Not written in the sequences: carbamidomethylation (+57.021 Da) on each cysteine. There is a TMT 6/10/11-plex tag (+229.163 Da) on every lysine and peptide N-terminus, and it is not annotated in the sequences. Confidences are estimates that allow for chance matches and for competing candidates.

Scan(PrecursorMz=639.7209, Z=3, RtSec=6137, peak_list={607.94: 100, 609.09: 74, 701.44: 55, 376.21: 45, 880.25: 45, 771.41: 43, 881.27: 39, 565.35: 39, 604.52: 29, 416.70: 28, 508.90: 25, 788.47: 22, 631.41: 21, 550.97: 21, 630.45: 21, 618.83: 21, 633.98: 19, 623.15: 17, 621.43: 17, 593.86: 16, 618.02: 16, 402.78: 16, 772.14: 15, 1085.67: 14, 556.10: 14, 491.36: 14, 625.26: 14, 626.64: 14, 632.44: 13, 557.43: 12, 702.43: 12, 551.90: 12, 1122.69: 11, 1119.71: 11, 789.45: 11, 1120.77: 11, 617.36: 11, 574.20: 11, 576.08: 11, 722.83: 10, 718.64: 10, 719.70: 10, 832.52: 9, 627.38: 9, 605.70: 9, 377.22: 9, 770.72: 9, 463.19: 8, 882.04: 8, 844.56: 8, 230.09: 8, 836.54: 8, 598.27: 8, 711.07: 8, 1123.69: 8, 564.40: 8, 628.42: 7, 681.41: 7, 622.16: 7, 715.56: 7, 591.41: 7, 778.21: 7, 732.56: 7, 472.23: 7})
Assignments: y1 at 376.21, y1 isotope at 377.22, b3 2+ at 416.70, y2 at 491.36, b5 2+ at 508.90, b6 2+ at 565.35, y3 at 604.52, y3 isotope at 605.70, prec-H2O 3+ at 633.98, y4 or b2 at 701.44, b10 2+ at 771.41, y5 at 788.47, y5 isotope at 789.45, b3 at 832.52, y8 at 1085.67
Proposed sequence: NKMPSLSPIDK - 99%
Formula: C77[13C]12H152N17[15N]3O23S
Calculated mass: 1916.1374 Da
Precursor error: +1.8 ppm
Intensity explained: 32%
Observed mass: 1916.141 Da

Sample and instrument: In terms of species, the sample is from Homo sapiens. Protein digestion was performed with trypsin. The peptide ions were fragmented by CID; the mass spectrometer was Orbitrap Fusion. Fragments were measured at unit resolution, so match them within 0.5 m/z.